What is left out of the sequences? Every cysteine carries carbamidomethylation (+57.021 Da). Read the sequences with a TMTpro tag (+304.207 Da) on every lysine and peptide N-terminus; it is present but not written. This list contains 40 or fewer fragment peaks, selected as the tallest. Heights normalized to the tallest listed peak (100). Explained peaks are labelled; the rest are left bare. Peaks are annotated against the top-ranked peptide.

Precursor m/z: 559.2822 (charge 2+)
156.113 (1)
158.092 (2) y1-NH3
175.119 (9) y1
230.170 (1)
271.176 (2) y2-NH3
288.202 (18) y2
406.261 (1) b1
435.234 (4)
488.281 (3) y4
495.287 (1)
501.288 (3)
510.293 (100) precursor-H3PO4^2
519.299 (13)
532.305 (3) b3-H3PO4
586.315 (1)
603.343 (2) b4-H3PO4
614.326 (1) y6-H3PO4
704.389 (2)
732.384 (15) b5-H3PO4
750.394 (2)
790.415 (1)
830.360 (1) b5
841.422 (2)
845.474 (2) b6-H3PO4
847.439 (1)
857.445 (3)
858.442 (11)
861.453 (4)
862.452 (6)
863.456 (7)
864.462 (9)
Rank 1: TGS(ph)AEIR 80% / TGS(ph)AELR 20%
Leucine and isoleucine cannot be told apart here.
Neutral mass: 1116.550 Da

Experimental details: The sample was prepared from Homo sapiens. The digest was prepared with trypsin. Instrument = Orbitrap Ascend; fragmentation = HCD.